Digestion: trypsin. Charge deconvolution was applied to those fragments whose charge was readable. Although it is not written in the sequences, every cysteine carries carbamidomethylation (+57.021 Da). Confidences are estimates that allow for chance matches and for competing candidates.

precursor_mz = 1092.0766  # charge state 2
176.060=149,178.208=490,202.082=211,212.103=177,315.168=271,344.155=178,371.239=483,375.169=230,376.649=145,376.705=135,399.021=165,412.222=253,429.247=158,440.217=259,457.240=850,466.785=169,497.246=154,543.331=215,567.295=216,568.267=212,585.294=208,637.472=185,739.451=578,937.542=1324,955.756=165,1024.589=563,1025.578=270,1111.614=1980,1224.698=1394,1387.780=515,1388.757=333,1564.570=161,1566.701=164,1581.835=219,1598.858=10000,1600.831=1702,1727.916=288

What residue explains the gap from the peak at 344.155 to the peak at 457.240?
Delta = 113.085; match: leucine or isoleucine (L/I) (residue mass 113.084).

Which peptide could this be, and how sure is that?
AASNLQPNYLSSPTPVATPVR [near certain]

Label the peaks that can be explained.
202.082 -> internal-SN, 212.103 -> b3-H2O, 315.168 -> internal-SNL, 344.155 -> b4, 371.239 -> y3, 375.169 -> internal-PNY, 429.247 -> a5, 440.217 -> b5-NH3, 457.240 -> b5, 543.331 -> y5, 567.295 -> b6-H2O, 568.267 -> b6-NH3, 585.294 -> b6, 739.451 -> y7, 937.542 -> y9, 1024.589 -> y10, 1111.614 -> y11, 1224.698 -> y12, 1387.780 -> y13, 1581.835 -> y15-NH3, 1598.858 -> y15

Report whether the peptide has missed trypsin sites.
Zero.

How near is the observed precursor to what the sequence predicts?
Calculated m/z: 1092.0764; error: +0.2 ppm.

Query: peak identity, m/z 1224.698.
The identity of the m/z 1224.698 peak is y12: the last 12 residues (LSSPTPVATPVR), charge 1+.